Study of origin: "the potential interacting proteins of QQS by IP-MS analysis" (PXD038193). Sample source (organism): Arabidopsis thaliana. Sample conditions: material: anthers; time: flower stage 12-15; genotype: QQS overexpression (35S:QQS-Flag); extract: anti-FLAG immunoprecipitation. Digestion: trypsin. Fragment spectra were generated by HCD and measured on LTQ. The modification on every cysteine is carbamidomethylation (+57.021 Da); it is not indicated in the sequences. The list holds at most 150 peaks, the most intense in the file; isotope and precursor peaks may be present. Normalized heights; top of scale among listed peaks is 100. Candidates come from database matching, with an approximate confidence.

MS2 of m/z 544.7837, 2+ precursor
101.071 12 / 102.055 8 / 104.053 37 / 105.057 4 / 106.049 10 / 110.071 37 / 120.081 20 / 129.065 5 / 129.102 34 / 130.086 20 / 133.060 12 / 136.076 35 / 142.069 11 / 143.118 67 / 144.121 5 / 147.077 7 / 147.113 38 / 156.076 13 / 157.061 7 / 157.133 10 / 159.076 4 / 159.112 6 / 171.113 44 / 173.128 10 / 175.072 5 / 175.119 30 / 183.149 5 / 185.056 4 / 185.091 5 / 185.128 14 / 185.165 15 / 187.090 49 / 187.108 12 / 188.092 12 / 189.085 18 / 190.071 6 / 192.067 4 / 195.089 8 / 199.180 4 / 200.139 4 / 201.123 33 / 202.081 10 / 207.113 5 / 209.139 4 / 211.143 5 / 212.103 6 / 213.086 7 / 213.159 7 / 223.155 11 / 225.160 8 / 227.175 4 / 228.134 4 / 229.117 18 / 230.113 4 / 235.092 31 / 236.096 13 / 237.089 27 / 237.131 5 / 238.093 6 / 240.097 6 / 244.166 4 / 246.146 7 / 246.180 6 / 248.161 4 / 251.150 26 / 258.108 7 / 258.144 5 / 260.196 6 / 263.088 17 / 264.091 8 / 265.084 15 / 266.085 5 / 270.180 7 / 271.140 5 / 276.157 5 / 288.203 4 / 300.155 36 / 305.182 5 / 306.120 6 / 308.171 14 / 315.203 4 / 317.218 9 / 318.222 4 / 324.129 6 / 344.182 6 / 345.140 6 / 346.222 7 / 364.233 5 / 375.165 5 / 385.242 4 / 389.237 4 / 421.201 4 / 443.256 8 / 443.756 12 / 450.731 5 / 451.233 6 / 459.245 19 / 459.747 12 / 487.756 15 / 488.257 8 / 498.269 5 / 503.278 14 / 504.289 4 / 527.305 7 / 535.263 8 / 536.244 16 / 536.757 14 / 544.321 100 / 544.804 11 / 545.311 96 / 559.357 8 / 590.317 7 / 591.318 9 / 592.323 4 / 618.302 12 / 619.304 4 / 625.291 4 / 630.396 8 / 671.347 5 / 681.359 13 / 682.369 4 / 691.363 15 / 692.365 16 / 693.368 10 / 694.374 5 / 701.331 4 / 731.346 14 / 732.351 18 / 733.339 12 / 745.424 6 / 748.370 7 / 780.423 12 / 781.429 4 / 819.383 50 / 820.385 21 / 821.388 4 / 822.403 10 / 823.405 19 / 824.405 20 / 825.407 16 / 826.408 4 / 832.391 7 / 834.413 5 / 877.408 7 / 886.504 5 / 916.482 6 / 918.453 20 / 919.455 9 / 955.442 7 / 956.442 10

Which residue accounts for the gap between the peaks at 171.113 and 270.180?
The match is valine (V): gap 99.067, residue mass 99.068.

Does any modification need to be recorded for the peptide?
Modifications to report: none.

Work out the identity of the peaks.
  147.113 y1 +K
  276.157 y2 +E
  389.237 y3 +L
  503.278 y4 +N
  618.302 y5 +D
  732.351 y6 +N
  819.383 y7 +S
  918.453 y8 +V
  171.113 b2 +GL
  270.180 b3 +V
  129.102 y1-H2O
  130.086 y1-NH3
  258.144 y2-H2O
  143.118 a2
  102.055 Imm-E
  144.121 a2 isotope
  619.304 y5 isotope
  820.385 y7 isotope
  821.388 y7 2nd isotope
  919.455 y8 isotope

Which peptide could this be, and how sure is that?
GLVSNDNLEK - 0.99

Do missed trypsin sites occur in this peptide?
The peptide contains none.